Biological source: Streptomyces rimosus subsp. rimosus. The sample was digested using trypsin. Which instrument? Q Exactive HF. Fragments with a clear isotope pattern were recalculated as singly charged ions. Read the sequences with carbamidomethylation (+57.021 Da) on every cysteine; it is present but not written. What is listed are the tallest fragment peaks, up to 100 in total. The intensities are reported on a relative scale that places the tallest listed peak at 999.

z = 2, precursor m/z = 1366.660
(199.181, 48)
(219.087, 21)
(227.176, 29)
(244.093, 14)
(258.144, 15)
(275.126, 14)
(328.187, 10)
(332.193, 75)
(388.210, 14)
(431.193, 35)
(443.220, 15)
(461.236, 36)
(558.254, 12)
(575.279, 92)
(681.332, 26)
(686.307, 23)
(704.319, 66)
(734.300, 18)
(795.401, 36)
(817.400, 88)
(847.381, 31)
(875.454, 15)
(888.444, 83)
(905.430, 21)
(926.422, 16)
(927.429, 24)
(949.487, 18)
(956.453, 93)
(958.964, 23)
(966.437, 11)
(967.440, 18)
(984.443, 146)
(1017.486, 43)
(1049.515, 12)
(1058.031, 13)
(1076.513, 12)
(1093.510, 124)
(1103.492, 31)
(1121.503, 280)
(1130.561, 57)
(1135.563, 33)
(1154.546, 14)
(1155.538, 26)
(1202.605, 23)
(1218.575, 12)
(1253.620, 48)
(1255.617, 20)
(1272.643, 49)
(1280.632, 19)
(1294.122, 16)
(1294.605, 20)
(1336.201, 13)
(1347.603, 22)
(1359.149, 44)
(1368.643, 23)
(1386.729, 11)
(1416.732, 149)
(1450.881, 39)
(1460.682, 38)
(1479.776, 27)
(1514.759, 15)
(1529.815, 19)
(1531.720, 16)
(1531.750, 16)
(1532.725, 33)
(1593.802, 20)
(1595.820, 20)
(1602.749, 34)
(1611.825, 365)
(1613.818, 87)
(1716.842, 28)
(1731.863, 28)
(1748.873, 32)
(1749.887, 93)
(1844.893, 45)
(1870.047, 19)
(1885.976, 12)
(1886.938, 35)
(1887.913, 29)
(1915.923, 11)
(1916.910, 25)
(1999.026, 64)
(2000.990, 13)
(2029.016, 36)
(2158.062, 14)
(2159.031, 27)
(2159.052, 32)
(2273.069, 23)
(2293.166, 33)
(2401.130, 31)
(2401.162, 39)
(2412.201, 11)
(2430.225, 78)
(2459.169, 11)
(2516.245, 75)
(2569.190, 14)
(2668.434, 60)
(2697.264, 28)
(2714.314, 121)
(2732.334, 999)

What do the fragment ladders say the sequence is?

Precursor m/z 1366.660 at 2+ works out to 2731.305 Da neutral mass.

y series, read from the C-terminus, starting from water plus a proton (19.018):
y(n) 332.193: +313.175 = residues left unassigned
y(n) 461.236: +129.043 = E
y(n) 575.279: +114.043 = N
y(n) 704.319: +129.040 = E
y(n) 817.400: +113.081 = L/I
y(n) 888.444: +71.044 = A
y(n) 1017.486: +129.042 = E
y(n) 1130.561: +113.075 = L/I
y(n) 1272.643: +142.082 = perhaps A + A
y(n) 1514.759: +242.116 = a mass that would fit E + L/I, or N + Q
y(n) 1611.825: +97.066 = P
y(n) 1748.873: +137.048 = H
y(n) 1999.026: +250.153 = a mass that would fit H + L/I
y(n) 2516.245: +517.219 = residues left unassigned
Remaining mass between the last y ion and MH+: 216.07 = a mass that would fit D + T, or E + S

b-ion series, N-terminus onward, starting at 1.007 (a proton):
b(n) 734.300: +733.293 = residues left unassigned
b(n) 847.381: +113.081 = L/I
b(n) 984.443: +137.062 = H
b(n) 1121.503: +137.060 = H
b(n) 1347.603: +226.100 = a mass that would fit E + P
b(n) 1460.682: +113.079 = L/I
b(n) 1531.720: +71.038 = A
b(n) 1602.749: +71.029 = A
b(n) 1844.893: +242.144 = a mass that would fit E + L/I, or K + N
b(n) 1915.923: +71.030 = A
b(n) 2029.016: +113.093 = L/I
b(n) 2158.062: +129.046 = E
b(n) 2401.130: +243.068 = a mass that would fit D + Q, or E + N
Taking water and the last b ion from MH+ leaves 313.17 = residues left unassigned

b 1347.603 plus y 1514.759 differs from the neutral mass plus two protons by 129.04 = E

Sequence with mass gaps: <216.07><517.219>LHHPELAALEALENE<313.175>. Leu and Ile weigh the same, so both are written L.

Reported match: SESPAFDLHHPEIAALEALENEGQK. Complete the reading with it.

The gap of 216.07 is SE, calculated 216.075.
The gap of 517.219 is SPAFD, calculated 517.217.
The gap of 313.175 is GQK, calculated 313.175.
Peptide mass: 2731.309 Da (calculated).

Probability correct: 0.99
Annotation: 244.093 = internal EN, 258.144 = y2-NH3, 275.126 = internal HH, 332.193 = y3, 388.210 = internal LHH, 431.193 = internal PAFD, 461.236 = y4, 558.254 = y5-NH3, 575.279 = y5, 681.332 = internal PAFDLH, 686.307 = y6-H2O, 704.319 = y6, 734.300 = b7, 817.400 = y7, 847.381 = b8, 888.444 = y8, 956.453 = a9, 966.437 = b9-H2O, 984.443 = b9, 1017.486 = y9, 1093.510 = a10, 1103.492 = b10-H2O, 1121.503 = b10, 1130.561 = y10, 1255.617 = y12-NH3, 1272.643 = y12, 1347.603 = b12, 1460.682 = b13, 1514.759 = y14, 1531.720 = b14, 1593.802 = y15-H2O, 1602.749 = b15, 1611.825 = y15, 1731.863 = y16-NH3, 1748.873 = y16, 1844.893 = b17, 1915.923 = b18, 1999.026 = y18, 2029.016 = b19, 2158.062 = b20, 2159.052 = b20 iso1, 2401.130 = b22, 2412.201 = y22-NH3, 2516.245 = y23, 2569.190 = b24-NH3, 2732.334 = precursor